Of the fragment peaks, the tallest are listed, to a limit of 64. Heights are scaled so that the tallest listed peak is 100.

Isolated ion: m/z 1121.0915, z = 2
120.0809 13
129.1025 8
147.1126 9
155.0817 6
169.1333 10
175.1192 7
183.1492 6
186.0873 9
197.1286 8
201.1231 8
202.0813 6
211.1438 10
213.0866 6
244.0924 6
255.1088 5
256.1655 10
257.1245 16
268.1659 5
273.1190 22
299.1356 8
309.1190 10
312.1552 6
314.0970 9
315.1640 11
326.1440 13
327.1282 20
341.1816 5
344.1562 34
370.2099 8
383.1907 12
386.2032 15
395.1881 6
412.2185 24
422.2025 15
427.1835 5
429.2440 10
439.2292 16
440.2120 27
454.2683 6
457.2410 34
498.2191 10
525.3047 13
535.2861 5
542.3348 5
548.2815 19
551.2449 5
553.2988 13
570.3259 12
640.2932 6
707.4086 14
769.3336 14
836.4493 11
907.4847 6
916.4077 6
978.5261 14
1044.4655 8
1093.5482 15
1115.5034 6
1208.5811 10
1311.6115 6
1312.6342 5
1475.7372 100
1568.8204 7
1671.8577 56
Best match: LSNAALPVPGIDDAAEFQATIK (99%)
Modified residues: none | Molecular formula: C100H161N25O33 | Peptide ends: one end was not made by the enzyme
Fragment ions: 1475.7372 is y14; 1671.8577 is y16; 344.1562 is SNAA internal; 457.2410 is b5; 440.2120 is b5-NH3; 273.1190 is SNA internal; 439.2292 is b5-H2O; 257.1245 is NAA internal; 386.2032 is b4; 1093.5482 is y10; 978.5261 is y9; 707.4086 is y6; 553.2988 is b6-NH3; 120.0809 is F immonium; 570.3259 is b6; 383.1907 is PGID internal; 315.1640 is b3; 836.4493 is y7; 429.2440 is a5; 169.1333 is PV-CO internal; 498.2191 is PGIDD internal; 256.1655 is AAL internal; 1208.5811 is y11; 211.1438 is LP internal; 186.0873 is NA internal; 147.1126 is y1; 370.2099 is NAAL internal; 197.1286 is PV internal; 129.1025 is y1-H2O; 201.1231 is b2; 907.4847 is y8; 155.0817 is PG internal; 202.0813 is SN internal; 183.1492 is LP-CO internal; 542.3348 is y5-H2O; 268.1659 is PGI internal; 255.1088 is SNA-H2O internal

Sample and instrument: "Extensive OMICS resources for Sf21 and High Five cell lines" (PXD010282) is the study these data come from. The study's record names Spodoptera frugiperda and Trichoplusia ni. The sample: strain: Sf21; material: cells; extract: tryptic peptides, high pH reversed-phase prefractionated; method: MaxQuant Andromeda peak list, HCD FTMS. The peptides come from proteins digested with trypsin. Fragment m/z values are singly charged equivalents where a charge could be assigned, and as recorded otherwise.